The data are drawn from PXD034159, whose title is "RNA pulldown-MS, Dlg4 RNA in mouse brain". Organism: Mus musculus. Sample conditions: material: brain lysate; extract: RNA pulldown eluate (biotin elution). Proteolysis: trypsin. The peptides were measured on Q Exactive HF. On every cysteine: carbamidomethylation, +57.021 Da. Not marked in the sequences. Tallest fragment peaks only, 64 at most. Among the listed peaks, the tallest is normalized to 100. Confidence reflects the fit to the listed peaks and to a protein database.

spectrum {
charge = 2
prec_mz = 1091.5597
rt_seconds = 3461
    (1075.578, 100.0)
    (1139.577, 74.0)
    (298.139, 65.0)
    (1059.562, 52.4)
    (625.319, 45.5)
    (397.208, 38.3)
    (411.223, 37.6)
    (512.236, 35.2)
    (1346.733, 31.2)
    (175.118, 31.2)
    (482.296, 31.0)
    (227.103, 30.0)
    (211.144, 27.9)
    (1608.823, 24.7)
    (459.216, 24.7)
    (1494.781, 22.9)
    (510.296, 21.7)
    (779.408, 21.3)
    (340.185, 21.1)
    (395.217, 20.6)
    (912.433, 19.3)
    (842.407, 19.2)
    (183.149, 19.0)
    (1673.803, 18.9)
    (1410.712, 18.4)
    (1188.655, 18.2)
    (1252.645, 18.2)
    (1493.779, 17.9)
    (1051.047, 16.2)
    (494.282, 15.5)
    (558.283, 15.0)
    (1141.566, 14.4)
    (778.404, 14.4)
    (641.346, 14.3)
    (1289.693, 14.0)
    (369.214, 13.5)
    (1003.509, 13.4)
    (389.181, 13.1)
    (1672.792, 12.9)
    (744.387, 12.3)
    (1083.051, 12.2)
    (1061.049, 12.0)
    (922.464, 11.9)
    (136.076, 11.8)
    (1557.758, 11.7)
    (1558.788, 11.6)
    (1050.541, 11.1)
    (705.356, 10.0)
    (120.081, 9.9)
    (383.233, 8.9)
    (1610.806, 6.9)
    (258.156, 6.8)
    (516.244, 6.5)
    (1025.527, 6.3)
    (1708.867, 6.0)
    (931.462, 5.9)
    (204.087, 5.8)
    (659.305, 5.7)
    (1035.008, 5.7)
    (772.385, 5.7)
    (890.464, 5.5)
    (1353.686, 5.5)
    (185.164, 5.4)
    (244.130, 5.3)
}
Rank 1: LPEAVDFGTLPSLHFVHM(+15.99)R
Reliability: 99%
Error: +0.3 ppm | Cleavages seen: 15 of 18 | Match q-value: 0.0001 | Protein: G-rich sequence factor 1 (Grsf1, Q8C5Q4)
Fragment assignments: 120.081 imm(F), 175.118 y1, 183.149 a2, 211.144 b2, 258.156 y2-CH4SO, 298.139 internal-PEA, 340.185 b3, 369.214 internal-GTLP, 395.217 y3-CH4SO, 397.208 internal-PEAV, 411.223 b4, 459.216 y3, 482.296 a5, 494.282 y4-CH4SO, 510.296 b5, 512.236 internal-PEAVD, 558.283 y4, 625.319 b6, 641.346 y5-CH4SO, 659.305 internal-PEAVDF, 705.356 y5, 744.387 a7, 772.385 b7, 778.404 y6-CH4SO, 779.408 y13(2+), 842.407 y6, 912.433 b9-H2O, 1025.527 b10-H2O, 1035.008 y18(2+), 1059.562 prec-CH4SO(2+), 1075.578 y9-CH4SO, 1083.051 prec-NH3(2+), 1139.577 y9, 1188.655 y10-CH4SO, 1252.645 y10, 1346.733 y12-CH4SO, 1353.686 y11, 1410.712 y12, 1608.823 y14-CH4SO